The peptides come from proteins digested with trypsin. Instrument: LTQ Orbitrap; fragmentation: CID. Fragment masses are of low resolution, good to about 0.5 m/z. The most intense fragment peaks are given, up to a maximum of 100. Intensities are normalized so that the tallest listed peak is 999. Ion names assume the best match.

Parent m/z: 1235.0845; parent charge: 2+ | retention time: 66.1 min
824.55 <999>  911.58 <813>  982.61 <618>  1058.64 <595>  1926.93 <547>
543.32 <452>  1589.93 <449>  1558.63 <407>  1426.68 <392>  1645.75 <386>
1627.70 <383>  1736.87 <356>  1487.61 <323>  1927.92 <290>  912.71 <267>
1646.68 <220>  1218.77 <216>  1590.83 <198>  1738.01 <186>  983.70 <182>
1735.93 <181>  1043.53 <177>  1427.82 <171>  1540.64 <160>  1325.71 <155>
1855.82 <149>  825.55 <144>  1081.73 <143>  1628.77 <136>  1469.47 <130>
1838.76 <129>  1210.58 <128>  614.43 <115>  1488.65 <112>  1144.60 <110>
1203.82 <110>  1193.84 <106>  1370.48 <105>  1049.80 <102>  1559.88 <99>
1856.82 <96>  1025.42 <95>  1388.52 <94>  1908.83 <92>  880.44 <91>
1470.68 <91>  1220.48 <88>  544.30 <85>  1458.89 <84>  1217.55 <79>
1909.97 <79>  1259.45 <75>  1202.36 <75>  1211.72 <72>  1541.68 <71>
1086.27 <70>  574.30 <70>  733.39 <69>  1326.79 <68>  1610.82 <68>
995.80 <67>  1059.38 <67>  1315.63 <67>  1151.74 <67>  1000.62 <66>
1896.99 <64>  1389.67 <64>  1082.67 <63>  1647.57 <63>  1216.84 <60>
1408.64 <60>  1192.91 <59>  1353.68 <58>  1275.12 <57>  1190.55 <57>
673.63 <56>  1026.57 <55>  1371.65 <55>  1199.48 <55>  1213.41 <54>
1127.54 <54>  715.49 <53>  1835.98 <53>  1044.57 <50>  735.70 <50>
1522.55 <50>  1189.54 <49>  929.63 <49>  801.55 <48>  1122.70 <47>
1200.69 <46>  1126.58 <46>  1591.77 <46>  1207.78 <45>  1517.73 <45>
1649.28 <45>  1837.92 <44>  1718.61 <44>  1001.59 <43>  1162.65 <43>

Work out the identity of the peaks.
543.32  y5
614.43  y6
824.55  y8
911.58  y9
982.61  y10
1081.73  y11
1210.58  y12
1325.71  y13
1426.68  y14
1589.93  y15
1736.87  y16
1835.98  y17
733.39  b7
880.44  b8
1043.53  b9
1144.60  b10
1259.45  b11
1388.52  b12
1487.61  b13
1558.63  b14
1645.75  b15
1855.82  b17
1926.93  b18
1025.42  b9-H2O
1126.58  b10-H2O
1370.48  b12-H2O
1540.64  b14-H2O
1627.70  b15-H2O
1837.92  b17-H2O
1908.83  b18-H2O
544.30  y5+i
825.55  y8+i
912.71  y9+i
983.70  y10+i
1026.57  b9-H2O+i
1044.57  b9+i
1082.67  y11+i
1211.72  y12+i
1326.79  y13+i
1371.65  b12-H2O+i
1389.67  b12+i
1427.82  y14+i
1488.65  b13+i
1541.68  b14-H2O+i
1590.83  y15+i
1628.77  b15-H2O+i
1646.68  b15+i
1738.01  y16+i
1856.82  b17+i
1909.97  b18-H2O+i
1927.92  b18+i

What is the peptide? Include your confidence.
AGSEEC(cam)VFYTDEVASPLAPDLAK
P(correct): 0.99

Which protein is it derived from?
Protein MTSS 2 (Mtss2, Q6P9S0), residues 573 to 595.